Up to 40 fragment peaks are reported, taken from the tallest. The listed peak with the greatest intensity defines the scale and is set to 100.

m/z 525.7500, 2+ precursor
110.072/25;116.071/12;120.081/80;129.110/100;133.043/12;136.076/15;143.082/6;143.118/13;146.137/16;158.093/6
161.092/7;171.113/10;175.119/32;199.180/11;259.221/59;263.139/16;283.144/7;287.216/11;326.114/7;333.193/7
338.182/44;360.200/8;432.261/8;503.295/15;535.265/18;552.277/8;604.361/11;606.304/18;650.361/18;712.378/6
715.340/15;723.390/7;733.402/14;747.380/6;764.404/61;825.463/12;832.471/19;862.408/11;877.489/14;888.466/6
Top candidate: STFYVDYR (99%)
Modified residues: none
Elemental formula: C49H67N11O15
Precursor mass error: +3.5 ppm
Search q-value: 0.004
Source protein: Sodium/calcium exchanger 2 (SLC8A2, Q9UPR5)
Protein positions: 425-432
Observed mass: 1049.485 Da
Order not shown by the fragments: S1-T2, V5-D6
Fragment ions:
y1	175.119
y2	338.182
y4	552.277
y5	715.340
y6	862.408
y1-NH3	158.093
a2	161.092
immonium F	120.081
immonium Y	136.076

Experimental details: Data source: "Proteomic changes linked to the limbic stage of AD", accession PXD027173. The sample analysed here came from Homo sapiens. Recorded for this sample: material: brain tissue, entorhinal cortex; clinical group: Alzheimer's disease (Braak stage III-IV); extract: NAS-d3 chemical acetylation, unenriched peptides (global proteome and acetylome). Protein digestion was performed with trypsin. How were the spectra acquired? On Q Exactive HF, using HCD.